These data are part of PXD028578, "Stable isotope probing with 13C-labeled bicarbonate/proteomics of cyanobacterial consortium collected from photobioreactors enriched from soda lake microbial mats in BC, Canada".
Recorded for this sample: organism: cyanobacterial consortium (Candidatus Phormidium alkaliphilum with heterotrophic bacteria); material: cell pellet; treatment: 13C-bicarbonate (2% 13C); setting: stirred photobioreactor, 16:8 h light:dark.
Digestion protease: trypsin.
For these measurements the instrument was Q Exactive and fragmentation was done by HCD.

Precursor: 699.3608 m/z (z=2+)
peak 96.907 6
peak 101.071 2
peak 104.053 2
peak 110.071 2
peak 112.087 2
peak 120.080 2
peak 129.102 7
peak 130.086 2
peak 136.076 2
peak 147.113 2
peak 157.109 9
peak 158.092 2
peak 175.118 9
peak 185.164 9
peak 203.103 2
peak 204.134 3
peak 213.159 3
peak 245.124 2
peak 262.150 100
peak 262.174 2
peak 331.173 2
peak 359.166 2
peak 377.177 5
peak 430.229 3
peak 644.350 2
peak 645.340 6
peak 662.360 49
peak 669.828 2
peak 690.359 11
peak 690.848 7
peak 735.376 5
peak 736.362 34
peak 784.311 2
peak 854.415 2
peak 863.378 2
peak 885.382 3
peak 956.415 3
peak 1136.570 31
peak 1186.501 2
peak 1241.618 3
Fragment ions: 112.087 imm R-NH3, 136.076 imm Y, 157.109 y1-H2O, 158.092 y1-NH3, 175.118 y1, 245.124 y2-NH3, 262.150 y2, 359.166 y3-H2O, 377.177 y3, 644.350 b6-H2O, 645.340 b6-NH3, 662.360 b6, 690.359 p-H2O^2, 690.848 p-NH3^2, 736.362 y6, 1136.570 b10, 1241.618 y11
Possible sequences: {"RPVPPDPVYN[Deamidated]SR": "85%", "anything else": "15%"}
Mods: deamidation on N10
Elemental formula: C62H96N18O19
Monoisotopic mass: 1396.7099 Da
Observed mass: 1396.707 Da